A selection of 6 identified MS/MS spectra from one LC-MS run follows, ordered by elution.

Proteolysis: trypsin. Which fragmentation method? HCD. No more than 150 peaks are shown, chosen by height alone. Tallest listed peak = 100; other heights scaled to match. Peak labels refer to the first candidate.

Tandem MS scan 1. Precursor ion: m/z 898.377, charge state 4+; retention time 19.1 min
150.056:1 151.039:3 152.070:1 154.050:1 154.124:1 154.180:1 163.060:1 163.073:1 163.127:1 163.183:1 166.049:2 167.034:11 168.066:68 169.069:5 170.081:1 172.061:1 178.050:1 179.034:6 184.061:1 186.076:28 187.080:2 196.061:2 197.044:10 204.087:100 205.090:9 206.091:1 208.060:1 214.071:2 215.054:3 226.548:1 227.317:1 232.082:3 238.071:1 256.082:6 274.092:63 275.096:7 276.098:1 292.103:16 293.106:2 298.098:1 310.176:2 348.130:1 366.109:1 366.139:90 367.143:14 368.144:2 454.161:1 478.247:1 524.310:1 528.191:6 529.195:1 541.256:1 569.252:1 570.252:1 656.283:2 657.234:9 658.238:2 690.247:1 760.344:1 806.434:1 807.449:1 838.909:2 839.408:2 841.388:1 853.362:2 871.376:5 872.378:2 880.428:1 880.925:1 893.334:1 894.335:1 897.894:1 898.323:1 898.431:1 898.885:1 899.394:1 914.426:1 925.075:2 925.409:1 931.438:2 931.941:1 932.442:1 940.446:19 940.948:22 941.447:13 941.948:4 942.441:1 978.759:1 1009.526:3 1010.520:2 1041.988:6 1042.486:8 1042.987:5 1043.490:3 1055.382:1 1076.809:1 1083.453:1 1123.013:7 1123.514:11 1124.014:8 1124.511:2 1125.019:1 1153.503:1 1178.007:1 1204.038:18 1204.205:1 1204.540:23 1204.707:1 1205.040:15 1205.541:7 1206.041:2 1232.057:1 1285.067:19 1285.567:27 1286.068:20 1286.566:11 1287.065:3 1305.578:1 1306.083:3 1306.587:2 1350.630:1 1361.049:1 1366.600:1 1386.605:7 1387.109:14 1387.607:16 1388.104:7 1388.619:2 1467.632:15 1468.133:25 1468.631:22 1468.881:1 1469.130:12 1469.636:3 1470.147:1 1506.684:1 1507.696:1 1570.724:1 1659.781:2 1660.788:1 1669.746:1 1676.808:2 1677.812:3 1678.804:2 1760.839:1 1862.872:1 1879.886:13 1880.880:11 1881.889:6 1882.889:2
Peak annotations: 310.176 = y2, 524.310 = y4, 806.434 = y7, 569.252 = b5, 656.283 = b6, 871.376 = b8, 1153.503 = b11, 853.362 = b8-H2O, 541.256 = a5, 168.066 = HexNAc-2H2O oxonium, 186.076 = HexNAc-H2O oxonium, 204.087 = HexNAc oxonium, 274.092 = NeuAc-H2O oxonium, 292.103 = NeuAc oxonium, 366.139 = HexHexNAc oxonium, 528.191 = Hex2HexNAc oxonium, 657.234 = HexHexNAcNeuAc oxonium, 838.909 = Y0++, 940.446 = Y1++, 1041.988 = Y2++, 1123.013 = Y3++, 1204.038 = Y4++, 1285.067 = Y5++, 1676.808 = Y0, 1879.886 = Y1, 298.098 = C(+57.02)H internal, 169.069 = HexNAc-2H2O oxonium iso1, 187.080 = HexNAc-H2O oxonium iso1, 205.090 = HexNAc oxonium iso1, 206.091 = HexNAc oxonium iso2, 275.096 = NeuAc-H2O oxonium iso1, 276.098 = NeuAc-H2O oxonium iso2, 293.106 = NeuAc oxonium iso1, 367.143 = HexHexNAc oxonium iso1, 368.144 = HexHexNAc oxonium iso2, 529.195 = Hex2HexNAc oxonium iso1, 570.252 = b5 iso1, 658.238 = HexHexNAcNeuAc oxonium iso1, 839.408 = Y0++ iso1, 872.378 = b8 iso1, 940.948 = Y1++ iso1, 941.447 = Y1++ iso2, 941.948 = Y1++ iso3, 1042.486 = Y2++ iso1, 1042.987 = Y2++ iso2, 1043.490 = Y2++ iso3, 1123.514 = Y3++ iso1, 1124.014 = Y3++ iso2, 1124.511 = Y3++ iso3, 1204.540 = Y4++ iso1, 1205.040 = Y4++ iso2, 1205.541 = Y4++ iso3, 1285.567 = Y5++ iso1, 1286.068 = Y5++ iso2, 1286.566 = Y5++ iso3, 1677.812 = Y0 iso1, 1678.804 = Y0 iso2, 1880.880 = Y1 iso1, 1881.889 = Y1 iso2, 1882.889 = Y1 iso3
Proposed peptide: VTAC(+57.02)HSSQPN(+1913.68)ATLYK
Confidence in the match: 0.90

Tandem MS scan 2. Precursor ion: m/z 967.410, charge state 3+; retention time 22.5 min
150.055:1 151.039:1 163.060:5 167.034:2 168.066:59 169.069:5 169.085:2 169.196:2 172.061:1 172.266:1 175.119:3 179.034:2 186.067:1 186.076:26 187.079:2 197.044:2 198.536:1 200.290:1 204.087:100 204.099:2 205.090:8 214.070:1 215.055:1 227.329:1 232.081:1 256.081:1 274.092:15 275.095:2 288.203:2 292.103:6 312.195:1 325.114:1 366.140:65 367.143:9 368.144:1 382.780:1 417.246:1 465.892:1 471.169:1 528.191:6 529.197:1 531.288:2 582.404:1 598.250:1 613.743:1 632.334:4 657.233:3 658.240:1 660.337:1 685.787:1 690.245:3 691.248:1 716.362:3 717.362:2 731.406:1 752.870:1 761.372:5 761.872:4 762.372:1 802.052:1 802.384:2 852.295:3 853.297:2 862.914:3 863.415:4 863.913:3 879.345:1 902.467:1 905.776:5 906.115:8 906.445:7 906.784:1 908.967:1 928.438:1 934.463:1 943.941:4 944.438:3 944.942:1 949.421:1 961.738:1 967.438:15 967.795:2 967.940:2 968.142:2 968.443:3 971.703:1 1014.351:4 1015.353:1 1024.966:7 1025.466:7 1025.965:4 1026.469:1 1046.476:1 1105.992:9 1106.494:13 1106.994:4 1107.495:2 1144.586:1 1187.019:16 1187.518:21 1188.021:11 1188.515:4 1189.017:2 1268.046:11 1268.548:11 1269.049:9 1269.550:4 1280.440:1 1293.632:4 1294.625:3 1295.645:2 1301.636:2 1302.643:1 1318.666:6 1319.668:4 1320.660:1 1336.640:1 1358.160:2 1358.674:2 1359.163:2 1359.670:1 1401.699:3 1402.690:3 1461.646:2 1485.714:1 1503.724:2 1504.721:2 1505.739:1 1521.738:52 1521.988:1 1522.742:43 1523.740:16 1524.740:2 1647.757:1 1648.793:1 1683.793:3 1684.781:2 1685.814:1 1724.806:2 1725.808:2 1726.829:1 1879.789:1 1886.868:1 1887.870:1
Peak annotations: 175.119 = y1, 288.203 = y2, 531.288 = y4, 632.334 = y5, 731.406 = y6, 168.066 = HexNAc-2H2O oxonium, 186.076 = HexNAc-H2O oxonium, 204.087 = HexNAc oxonium, 366.140 = HexHexNAc oxonium, 528.191 = Hex2HexNAc oxonium, 761.372 = Y1++, 862.914 = Y2++, 943.941 = Y3++, 1024.966 = Y4++, 1105.992 = Y5++, 1318.666 = Y0, 1521.738 = Y1, 1724.806 = Y2, 1886.868 = Y3, 169.069 = HexNAc-2H2O oxonium iso1, 187.079 = HexNAc-H2O oxonium iso1, 205.090 = HexNAc oxonium iso1, 367.143 = HexHexNAc oxonium iso1, 368.144 = HexHexNAc oxonium iso2, 529.197 = Hex2HexNAc oxonium iso1, 761.872 = Y1++ iso1, 762.372 = Y1++ iso2, 863.415 = Y2++ iso1, 863.913 = Y2++ iso2, 944.438 = Y3++ iso1, 944.942 = Y3++ iso2, 1025.466 = Y4++ iso1, 1025.965 = Y4++ iso2, 1026.469 = Y4++ iso3, 1106.494 = Y5++ iso1, 1106.994 = Y5++ iso2, 1107.495 = Y5++ iso3, 1319.668 = Y0 iso1, 1522.742 = Y1 iso1, 1523.740 = Y1 iso2, 1524.740 = Y1 iso3, 1725.808 = Y2 iso1, 1887.870 = Y3 iso1
Proposed peptide: IDSTGNVTNELR plus an N-glycan near 1582 Da; its composition is open
Confidence in the match: 0.90

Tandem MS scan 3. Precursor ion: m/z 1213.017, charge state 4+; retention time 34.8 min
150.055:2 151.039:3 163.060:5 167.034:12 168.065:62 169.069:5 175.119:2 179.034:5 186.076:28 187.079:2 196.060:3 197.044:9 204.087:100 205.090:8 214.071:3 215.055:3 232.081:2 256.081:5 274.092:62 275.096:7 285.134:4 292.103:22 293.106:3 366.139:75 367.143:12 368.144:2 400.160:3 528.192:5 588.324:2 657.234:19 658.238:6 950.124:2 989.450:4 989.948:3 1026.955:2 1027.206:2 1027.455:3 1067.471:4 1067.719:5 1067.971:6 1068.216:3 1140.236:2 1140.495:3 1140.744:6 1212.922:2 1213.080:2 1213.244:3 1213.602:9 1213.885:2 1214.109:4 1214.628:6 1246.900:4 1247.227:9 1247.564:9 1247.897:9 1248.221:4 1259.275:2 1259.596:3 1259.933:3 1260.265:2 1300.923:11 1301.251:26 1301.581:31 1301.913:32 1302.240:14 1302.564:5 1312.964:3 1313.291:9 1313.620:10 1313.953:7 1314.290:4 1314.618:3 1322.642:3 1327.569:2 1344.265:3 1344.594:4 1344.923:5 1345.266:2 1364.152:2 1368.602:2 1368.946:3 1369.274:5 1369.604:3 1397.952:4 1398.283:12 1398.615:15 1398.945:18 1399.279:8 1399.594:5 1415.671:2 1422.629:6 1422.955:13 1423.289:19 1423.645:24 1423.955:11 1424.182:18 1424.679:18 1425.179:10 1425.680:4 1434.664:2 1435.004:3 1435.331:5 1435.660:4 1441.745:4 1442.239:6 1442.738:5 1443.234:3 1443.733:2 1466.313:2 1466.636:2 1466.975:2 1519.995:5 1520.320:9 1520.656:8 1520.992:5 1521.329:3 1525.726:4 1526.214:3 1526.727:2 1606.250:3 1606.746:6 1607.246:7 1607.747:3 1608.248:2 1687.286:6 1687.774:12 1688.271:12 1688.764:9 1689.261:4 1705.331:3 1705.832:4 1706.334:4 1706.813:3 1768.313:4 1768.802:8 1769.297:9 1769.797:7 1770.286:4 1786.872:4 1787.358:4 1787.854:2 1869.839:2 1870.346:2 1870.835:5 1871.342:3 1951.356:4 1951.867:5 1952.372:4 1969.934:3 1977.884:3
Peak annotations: 175.119 = y1, 588.324 = y4, 285.134 = b2, 400.160 = b3, 1327.569 = b11, 1869.839 = b16, 168.065 = HexNAc-2H2O oxonium, 186.076 = HexNAc-H2O oxonium, 204.087 = HexNAc oxonium, 274.092 = NeuAc-H2O oxonium, 292.103 = NeuAc oxonium, 366.139 = HexHexNAc oxonium, 528.192 = Hex2HexNAc oxonium, 657.234 = HexHexNAcNeuAc oxonium, 1606.250 = Y3++, 169.069 = HexNAc-2H2O oxonium iso1, 187.079 = HexNAc-H2O oxonium iso1, 205.090 = HexNAc oxonium iso1, 275.096 = NeuAc-H2O oxonium iso1, 293.106 = NeuAc oxonium iso1, 367.143 = HexHexNAc oxonium iso1, 368.144 = HexHexNAc oxonium iso2, 658.238 = HexHexNAcNeuAc oxonium iso1, 1606.746 = Y3++ iso1, 1607.246 = Y3++ iso2, 1607.747 = Y3++ iso3, 1870.835 = b16 iso1
Proposed peptide: FHDVSESTHWTPFLN(+2204.77)ASVHYIR selected as M+1
Confidence in the match: 0.90

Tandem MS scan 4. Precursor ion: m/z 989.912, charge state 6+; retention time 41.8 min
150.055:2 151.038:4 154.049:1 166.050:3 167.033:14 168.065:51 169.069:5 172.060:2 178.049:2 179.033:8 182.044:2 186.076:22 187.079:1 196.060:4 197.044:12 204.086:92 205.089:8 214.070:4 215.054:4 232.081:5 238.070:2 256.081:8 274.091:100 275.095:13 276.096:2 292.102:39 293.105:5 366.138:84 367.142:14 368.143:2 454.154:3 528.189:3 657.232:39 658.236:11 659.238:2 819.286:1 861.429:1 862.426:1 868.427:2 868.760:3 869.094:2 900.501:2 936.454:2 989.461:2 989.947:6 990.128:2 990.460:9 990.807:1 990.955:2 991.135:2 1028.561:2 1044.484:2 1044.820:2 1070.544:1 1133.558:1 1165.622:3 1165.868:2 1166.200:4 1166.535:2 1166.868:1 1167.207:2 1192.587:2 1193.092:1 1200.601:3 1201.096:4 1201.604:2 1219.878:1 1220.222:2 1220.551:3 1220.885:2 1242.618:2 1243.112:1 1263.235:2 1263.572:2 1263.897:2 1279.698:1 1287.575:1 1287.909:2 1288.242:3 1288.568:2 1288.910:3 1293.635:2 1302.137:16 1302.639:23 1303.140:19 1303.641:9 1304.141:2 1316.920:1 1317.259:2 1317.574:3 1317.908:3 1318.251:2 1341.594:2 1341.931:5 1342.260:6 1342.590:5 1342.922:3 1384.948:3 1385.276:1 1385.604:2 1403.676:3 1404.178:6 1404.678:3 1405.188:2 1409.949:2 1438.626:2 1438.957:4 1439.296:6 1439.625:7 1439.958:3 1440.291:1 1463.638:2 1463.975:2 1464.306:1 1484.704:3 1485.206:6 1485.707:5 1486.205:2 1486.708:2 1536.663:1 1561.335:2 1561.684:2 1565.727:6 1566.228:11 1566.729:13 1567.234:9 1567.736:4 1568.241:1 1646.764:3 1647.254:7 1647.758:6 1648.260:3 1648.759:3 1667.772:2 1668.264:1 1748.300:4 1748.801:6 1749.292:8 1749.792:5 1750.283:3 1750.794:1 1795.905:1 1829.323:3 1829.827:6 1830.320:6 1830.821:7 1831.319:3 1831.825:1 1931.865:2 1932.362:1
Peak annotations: 900.501 = y7, 1028.561 = y8, 1165.622 = y9, 1795.905 = y15, 168.065 = HexNAc-2H2O oxonium, 186.076 = HexNAc-H2O oxonium, 204.086 = HexNAc oxonium, 274.091 = NeuAc-H2O oxonium, 292.102 = NeuAc oxonium, 366.138 = HexHexNAc oxonium, 528.189 = Hex2HexNAc oxonium, 657.232 = HexHexNAcNeuAc oxonium, 868.427 = Y1+++, 1200.601 = Y0++, 1302.137 = Y1++, 1403.676 = Y2++, 1484.704 = Y3++, 1565.727 = Y4++, 1646.764 = Y5++, 169.069 = HexNAc-2H2O oxonium iso1, 187.079 = HexNAc-H2O oxonium iso1, 205.089 = HexNAc oxonium iso1, 275.095 = NeuAc-H2O oxonium iso1, 276.096 = NeuAc-H2O oxonium iso2, 293.105 = NeuAc oxonium iso1, 367.142 = HexHexNAc oxonium iso1, 368.143 = HexHexNAc oxonium iso2, 658.236 = HexHexNAcNeuAc oxonium iso1, 659.238 = HexHexNAcNeuAc oxonium iso2, 868.760 = Y1+++ iso1, 869.094 = Y1+++ iso2, 1201.096 = Y0++ iso1, 1201.604 = Y0++ iso2, 1302.639 = Y1++ iso1, 1303.140 = Y1++ iso2, 1303.641 = Y1++ iso3, 1404.178 = Y2++ iso1, 1404.678 = Y2++ iso2, 1405.188 = Y2++ iso3, 1485.206 = Y3++ iso1, 1485.707 = Y3++ iso2, 1486.205 = Y3++ iso3, 1566.228 = Y4++ iso1, 1566.729 = Y4++ iso2, 1567.234 = Y4++ iso3, 1647.254 = Y5++ iso1, 1647.758 = Y5++ iso2, 1648.260 = Y5++ iso3
Proposed peptide: FNLTETSEAEIHQSFQHLLR carrying about 3534 Da of N-glycan of unsettled composition
Confidence in the match: 0.90

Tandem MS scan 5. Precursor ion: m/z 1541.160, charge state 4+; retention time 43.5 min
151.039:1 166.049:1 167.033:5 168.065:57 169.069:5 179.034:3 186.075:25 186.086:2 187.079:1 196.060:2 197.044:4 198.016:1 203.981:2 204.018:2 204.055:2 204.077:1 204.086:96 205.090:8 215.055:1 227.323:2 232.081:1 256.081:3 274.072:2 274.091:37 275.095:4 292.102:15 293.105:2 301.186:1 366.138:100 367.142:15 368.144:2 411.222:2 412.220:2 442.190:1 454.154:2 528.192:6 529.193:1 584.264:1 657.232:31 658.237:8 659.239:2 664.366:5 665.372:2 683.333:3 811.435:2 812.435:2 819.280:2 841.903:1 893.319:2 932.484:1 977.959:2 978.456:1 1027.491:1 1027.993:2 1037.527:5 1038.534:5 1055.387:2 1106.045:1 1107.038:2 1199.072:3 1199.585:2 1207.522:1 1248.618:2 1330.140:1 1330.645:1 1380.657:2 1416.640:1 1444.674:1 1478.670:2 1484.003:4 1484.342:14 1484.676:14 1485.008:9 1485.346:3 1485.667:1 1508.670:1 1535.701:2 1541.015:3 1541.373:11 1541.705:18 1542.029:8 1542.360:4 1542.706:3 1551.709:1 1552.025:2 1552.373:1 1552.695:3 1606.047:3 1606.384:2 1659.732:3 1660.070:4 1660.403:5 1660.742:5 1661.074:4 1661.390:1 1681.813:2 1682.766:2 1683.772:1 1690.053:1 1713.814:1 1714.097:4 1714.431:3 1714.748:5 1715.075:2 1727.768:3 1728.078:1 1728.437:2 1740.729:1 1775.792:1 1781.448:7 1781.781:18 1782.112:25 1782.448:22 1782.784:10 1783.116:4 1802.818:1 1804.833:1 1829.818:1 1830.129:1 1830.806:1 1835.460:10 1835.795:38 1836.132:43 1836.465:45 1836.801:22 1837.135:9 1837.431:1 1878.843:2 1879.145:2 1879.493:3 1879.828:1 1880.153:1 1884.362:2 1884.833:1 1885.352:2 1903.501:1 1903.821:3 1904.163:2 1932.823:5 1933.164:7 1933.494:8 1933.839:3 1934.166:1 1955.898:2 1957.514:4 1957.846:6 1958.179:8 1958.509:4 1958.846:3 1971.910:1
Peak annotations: 411.222 = y3, 664.366 = y6, 811.435 = y7, 1037.527 = y9, 1682.766 = y15, 841.903 = y15++, 1955.898 = y17, 1027.993 = y18++, 1106.045 = y20++, 1199.072 = y21++, 1248.618 = y22++, 1330.140 = y23++, 1380.657 = y24++, 584.264 = b7, 683.333 = b8, 1535.701 = y27-NH3++, 168.065 = HexNAc-2H2O oxonium, 186.075 = HexNAc-H2O oxonium, 204.086 = HexNAc oxonium, 274.091 = NeuAc-H2O oxonium, 292.102 = NeuAc oxonium, 366.138 = HexHexNAc oxonium, 528.192 = Hex2HexNAc oxonium, 657.232 = HexHexNAcNeuAc oxonium, 1484.003 = Y1+++, 1551.709 = Y2+++, 1659.732 = Y4+++, 186.086 = AN internal, 412.220 = GKPE internal, 169.069 = HexNAc-2H2O oxonium iso1, 187.079 = HexNAc-H2O oxonium iso1, 205.090 = HexNAc oxonium iso1, 275.095 = NeuAc-H2O oxonium iso1, 293.105 = NeuAc oxonium iso1, 367.142 = HexHexNAc oxonium iso1, 368.144 = HexHexNAc oxonium iso2, 529.193 = Hex2HexNAc oxonium iso1, 658.237 = HexHexNAcNeuAc oxonium iso1, 659.239 = HexHexNAcNeuAc oxonium iso2, 665.372 = y6 iso1, 812.435 = y7 iso1, 1038.534 = y9 iso1, 1330.645 = y23++ iso1, 1484.342 = Y1+++ iso1, 1484.676 = Y1+++ iso2, 1485.008 = Y1+++ iso3, 1660.070 = Y4+++ iso1, 1660.403 = Y4+++ iso2, 1660.742 = Y4+++ iso3, 1683.772 = y15 iso1
Proposed peptide: GDSGGPLVC(+57.02)MDANN(+1913.68)VTYVWGVVSWGENC(+57.02)GKPEFPGVYTK selected as M+1
Confidence in the match: 0.90

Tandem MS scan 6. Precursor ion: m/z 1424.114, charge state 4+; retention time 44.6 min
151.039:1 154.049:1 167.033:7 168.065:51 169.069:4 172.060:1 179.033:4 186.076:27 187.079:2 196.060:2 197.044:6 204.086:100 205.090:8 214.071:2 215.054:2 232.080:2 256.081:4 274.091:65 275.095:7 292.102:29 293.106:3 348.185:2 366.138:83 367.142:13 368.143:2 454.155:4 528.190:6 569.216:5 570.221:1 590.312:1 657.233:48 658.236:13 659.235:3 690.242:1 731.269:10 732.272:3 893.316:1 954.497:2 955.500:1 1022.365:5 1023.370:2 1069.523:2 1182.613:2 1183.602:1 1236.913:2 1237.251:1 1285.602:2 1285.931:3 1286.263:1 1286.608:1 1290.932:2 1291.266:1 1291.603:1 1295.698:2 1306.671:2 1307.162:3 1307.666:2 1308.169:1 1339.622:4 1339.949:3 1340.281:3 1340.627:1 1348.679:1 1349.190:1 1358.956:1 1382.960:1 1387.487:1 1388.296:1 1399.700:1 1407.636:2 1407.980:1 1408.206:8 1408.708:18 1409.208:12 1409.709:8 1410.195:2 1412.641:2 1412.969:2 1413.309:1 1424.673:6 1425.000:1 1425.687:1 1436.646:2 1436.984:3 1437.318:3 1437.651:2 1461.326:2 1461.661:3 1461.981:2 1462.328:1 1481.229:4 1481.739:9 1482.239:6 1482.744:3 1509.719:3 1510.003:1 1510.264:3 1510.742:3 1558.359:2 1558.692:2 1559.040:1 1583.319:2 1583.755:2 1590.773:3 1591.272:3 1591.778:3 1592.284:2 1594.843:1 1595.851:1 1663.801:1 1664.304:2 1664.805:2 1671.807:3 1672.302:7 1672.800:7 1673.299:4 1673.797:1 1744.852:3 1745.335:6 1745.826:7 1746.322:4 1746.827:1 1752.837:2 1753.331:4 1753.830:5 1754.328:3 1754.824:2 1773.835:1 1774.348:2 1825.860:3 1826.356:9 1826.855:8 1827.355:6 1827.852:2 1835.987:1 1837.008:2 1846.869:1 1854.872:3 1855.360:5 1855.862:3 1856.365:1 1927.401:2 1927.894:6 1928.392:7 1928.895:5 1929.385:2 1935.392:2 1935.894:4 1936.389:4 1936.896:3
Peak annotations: 348.185 = y3, 590.312 = y5, 954.497 = y8, 1069.523 = y9, 1182.613 = y10, 1295.698 = y11, 1594.843 = y13, 1835.987 = y15, 168.065 = HexNAc-2H2O oxonium, 186.076 = HexNAc-H2O oxonium, 204.086 = HexNAc oxonium, 274.091 = NeuAc-H2O oxonium, 292.102 = NeuAc oxonium, 366.138 = HexHexNAc oxonium, 528.190 = Hex2HexNAc oxonium, 657.233 = HexHexNAcNeuAc oxonium, 1306.671 = Y0++, 1408.206 = Y1++, 1481.229 = Y1+Fuc++, 1590.773 = Y3++, 1671.807 = Y4++, 1752.837 = Y5++, 169.069 = HexNAc-2H2O oxonium iso1, 187.079 = HexNAc-H2O oxonium iso1, 205.090 = HexNAc oxonium iso1, 275.095 = NeuAc-H2O oxonium iso1, 293.106 = NeuAc oxonium iso1, 367.142 = HexHexNAc oxonium iso1, 368.143 = HexHexNAc oxonium iso2, 658.236 = HexHexNAcNeuAc oxonium iso1, 659.235 = HexHexNAcNeuAc oxonium iso2, 955.500 = y8 iso1, 1307.162 = Y0++ iso1, 1307.666 = Y0++ iso2, 1308.169 = Y0++ iso3, 1408.708 = Y1++ iso1, 1409.208 = Y1++ iso2, 1409.709 = Y1++ iso3, 1481.739 = Y1+Fuc++ iso1, 1482.239 = Y1+Fuc++ iso2, 1482.744 = Y1+Fuc++ iso3, 1591.272 = Y3++ iso1, 1591.778 = Y3++ iso2, 1592.284 = Y3++ iso3, 1595.851 = y13 iso1, 1672.302 = Y4++ iso1, 1672.800 = Y4++ iso2, 1673.299 = Y4++ iso3, 1753.331 = Y5++ iso1, 1753.830 = Y5++ iso2, 1754.328 = Y5++ iso3
Proposed peptide: AFEN(+3081.09)VTDLQWLILDHNLLENSK
Confidence in the match: 0.90